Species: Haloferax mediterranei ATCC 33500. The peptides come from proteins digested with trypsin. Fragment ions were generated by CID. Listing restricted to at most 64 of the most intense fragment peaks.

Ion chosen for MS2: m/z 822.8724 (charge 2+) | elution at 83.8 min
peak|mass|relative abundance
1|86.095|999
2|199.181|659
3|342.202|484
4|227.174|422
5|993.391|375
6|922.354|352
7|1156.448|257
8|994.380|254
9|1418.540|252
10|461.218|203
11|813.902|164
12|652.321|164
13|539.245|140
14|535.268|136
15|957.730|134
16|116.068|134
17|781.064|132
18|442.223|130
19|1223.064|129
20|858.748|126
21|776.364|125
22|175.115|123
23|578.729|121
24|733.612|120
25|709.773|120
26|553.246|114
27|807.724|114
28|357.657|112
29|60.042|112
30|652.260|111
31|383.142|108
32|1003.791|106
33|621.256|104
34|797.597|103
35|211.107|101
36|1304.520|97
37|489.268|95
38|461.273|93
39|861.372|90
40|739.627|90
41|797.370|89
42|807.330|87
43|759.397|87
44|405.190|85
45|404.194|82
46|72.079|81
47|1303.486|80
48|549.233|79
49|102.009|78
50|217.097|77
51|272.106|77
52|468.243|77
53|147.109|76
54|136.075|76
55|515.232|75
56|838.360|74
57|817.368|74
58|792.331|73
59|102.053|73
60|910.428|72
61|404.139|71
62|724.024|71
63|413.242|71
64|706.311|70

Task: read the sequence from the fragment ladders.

The neutral mass is 1643.730 Da for the 2+ precursor at m/z 822.8724.

y ladder, starting at 19.018 for water plus a proton, read from the C-terminus:
y? 404.194: +385.176 = an unresolved gap
y? 461.218: +57.024 = G
y? 621.256: +160.038 = C(+57.02)
y? 807.330: +186.074 = W
y? 922.354: +115.024 = D
y? 993.391: +71.037 = A
y? 1156.448: +163.057 = Y
y? 1418.540: +262.092 = tentatively D + F, or M + M, order unknown
Between the last y ion and the whole peptide (MH+): 226.20 = an unresolved gap

b series from the N-terminal end, starting value H+ (1.007):
b2 227.174: +226.167 = maybe L/I + L/I
b3 342.202: +115.028 = D
b4 489.268: +147.066 = F
b5 652.321: +163.053 = Y

Combined: <gap 226.167>DFYADWC(+57.02)G<gap 385.176>. These steps give only the mass of each gap.

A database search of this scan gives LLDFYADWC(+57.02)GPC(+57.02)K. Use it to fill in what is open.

The gap of 226.167 is LL, calculated 226.168.
The gap of 385.176 is PC(+57.02)K, calculated 385.178.
Whole peptide: calculated 1643.711 Da, measured 1643.730.

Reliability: 0.90
Fragment annotation:
86.095 Imm-L/I
136.075 Imm-Y
199.181 a2
227.174 b2
342.202 b3
404.139 int(WC(+57.02)G)
404.194 y3
461.218 y4
461.273 a4
489.268 b4
539.245 int(LDFY)
578.729 y9(2+)
621.256 y5
652.260 y10(2+)
652.321 b5
709.773 y11(2+)
807.330 y6
922.354 y7
993.391 y8
1156.448 y9
1418.540 y11